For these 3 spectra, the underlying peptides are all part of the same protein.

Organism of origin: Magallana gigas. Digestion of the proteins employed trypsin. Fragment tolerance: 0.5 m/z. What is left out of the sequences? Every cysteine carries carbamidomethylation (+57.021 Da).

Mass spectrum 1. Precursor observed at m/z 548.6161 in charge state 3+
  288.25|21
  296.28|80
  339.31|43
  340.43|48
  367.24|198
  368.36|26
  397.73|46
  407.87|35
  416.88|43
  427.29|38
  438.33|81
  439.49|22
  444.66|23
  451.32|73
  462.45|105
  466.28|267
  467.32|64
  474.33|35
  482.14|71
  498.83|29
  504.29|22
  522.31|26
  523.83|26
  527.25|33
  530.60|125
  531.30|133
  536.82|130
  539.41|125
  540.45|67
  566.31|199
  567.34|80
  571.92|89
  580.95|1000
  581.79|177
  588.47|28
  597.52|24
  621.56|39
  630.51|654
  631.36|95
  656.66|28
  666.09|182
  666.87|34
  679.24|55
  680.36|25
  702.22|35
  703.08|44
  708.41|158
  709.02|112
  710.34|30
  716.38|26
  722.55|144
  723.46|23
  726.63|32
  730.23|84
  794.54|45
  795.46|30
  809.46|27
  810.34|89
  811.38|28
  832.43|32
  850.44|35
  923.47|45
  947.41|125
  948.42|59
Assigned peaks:
580.95	y_10(2+)
630.51	y_11(2+)
466.28	b_5-18
566.31	y_4
367.24	b_4-18
666.09	y_12(2+)
722.55	y_13(2+)
947.41	b_10-18
571.92	y_10-18(2+)
567.34	y_4 isotope
296.28	b_3-18
451.32	y_3
467.32	b_5-18 isotope
948.42	b_10-18 isotope
794.54	y_6
850.44	b_9
368.36	b_4-18 isotope
288.25	y_2
Rank 1: EALAVAHSADLDYIR
Assignment confidence: 99%
Close rivals: none

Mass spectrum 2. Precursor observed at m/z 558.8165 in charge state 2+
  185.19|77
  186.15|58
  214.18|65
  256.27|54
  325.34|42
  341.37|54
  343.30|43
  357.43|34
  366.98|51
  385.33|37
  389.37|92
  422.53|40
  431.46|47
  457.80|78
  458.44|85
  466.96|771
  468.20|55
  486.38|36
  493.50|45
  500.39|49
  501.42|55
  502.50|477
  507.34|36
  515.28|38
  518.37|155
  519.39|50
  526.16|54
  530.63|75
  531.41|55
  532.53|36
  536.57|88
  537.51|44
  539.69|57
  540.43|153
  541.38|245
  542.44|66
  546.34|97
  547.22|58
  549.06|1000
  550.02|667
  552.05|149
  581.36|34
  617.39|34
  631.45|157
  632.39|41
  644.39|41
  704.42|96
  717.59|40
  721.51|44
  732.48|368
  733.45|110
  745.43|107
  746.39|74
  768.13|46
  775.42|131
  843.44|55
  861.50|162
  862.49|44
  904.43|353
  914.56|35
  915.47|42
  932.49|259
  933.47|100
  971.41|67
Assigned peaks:
466.96	y_8(2+)
502.50	y_9(2+)
732.48	y_6
932.49	y_8
861.50	y_7
631.45	y_5
518.37	y_4
733.45	y_6 isotope
933.47	y_8 isotope
389.37	y_3
185.19	b_2
843.44	y_7-18
256.27	b_3
519.39	y_4 isotope
500.39	y_4-18
862.49	y_7 isotope
632.39	y_5 isotope
385.33	b_4
486.38	b_5
914.56	y_8-18
581.36	b_6-18
Rank 1: LAAETIENKK
Assignment confidence: 99%
Close rivals: none

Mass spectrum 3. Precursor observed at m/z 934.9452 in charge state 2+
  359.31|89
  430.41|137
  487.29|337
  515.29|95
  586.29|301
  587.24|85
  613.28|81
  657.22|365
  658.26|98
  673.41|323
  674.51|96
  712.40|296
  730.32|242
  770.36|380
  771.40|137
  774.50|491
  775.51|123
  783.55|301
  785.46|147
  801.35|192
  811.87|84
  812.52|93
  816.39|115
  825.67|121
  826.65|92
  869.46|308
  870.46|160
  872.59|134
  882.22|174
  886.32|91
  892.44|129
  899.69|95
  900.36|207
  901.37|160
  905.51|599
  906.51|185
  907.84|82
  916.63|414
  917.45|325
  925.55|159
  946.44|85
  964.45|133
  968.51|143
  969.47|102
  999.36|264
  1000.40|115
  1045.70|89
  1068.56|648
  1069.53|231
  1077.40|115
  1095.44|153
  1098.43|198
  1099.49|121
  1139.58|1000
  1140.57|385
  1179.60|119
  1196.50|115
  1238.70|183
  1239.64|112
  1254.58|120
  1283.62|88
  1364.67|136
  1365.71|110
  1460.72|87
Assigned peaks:
1139.58	y_11
1068.56	y_10
905.51	y_9
774.50	y_8
1140.57	y_11 isotope
487.29	y_5
673.41	y_7
586.29	y_6
783.55	y_15(2+)
712.40	b_7-18
730.32	b_7
1069.53	y_10 isotope
801.35	b_8
906.51	y_9 isotope
1238.70	y_12
1095.44	b_10
430.41	y_4
1364.67	b_13-18
964.45	b_9
775.51	y_8 isotope
1196.50	b_11
1077.40	b_10-18
1239.64	y_12 isotope
1365.71	b_13-18 isotope
674.51	y_7 isotope
359.31	y_3
1283.62	b_12
587.24	y_6 isotope
946.44	b_9-18
613.28	b_6-18
Rank 1: DMGPETVAYMTSVGAIAR
Assignment confidence: 99%
Close rivals: none

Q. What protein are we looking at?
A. BtpA family membrane complex biogenesis protein (A0A8W8JV69).

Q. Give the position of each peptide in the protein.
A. DMGPETVAYMTSVGAIAR (38-55), LAAETIENKK (214-223), EALAVAHSADLDYIR (250-264).

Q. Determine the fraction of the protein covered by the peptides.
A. In residues: 43 of 431, or 10%.